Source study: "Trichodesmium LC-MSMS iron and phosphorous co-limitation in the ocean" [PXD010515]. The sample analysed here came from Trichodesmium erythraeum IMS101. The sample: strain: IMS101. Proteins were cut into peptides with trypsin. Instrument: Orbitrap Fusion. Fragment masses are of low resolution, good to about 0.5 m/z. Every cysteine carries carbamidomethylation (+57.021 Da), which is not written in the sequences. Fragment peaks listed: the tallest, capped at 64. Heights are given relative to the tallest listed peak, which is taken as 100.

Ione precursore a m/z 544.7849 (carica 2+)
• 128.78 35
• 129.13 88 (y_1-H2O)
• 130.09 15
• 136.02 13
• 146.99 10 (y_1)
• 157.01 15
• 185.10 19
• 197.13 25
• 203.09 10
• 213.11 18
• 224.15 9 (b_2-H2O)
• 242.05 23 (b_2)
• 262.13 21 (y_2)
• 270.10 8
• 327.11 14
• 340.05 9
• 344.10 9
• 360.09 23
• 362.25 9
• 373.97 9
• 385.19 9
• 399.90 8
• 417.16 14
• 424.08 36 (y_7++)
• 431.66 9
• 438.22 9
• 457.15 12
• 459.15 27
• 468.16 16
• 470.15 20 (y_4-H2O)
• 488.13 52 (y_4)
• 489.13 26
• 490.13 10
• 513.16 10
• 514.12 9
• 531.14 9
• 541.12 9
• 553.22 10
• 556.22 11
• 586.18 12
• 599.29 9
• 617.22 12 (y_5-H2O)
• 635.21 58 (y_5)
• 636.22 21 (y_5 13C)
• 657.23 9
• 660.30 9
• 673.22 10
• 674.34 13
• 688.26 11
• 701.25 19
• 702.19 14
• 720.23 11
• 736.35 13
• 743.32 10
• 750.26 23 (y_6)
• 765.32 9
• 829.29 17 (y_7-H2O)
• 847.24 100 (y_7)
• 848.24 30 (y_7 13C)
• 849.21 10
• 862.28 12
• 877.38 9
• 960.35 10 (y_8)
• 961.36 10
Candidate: KLPDFPEDK
ID confidence: 99%
Other contenders: none
Calculated mass: 1087.5550 Da
Share of listed intensity explained: 46%
Bond coverage: 7 of 8
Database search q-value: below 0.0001
Protein's organism: Trichodesmium erythraeum
Observed mass: 1087.555 Da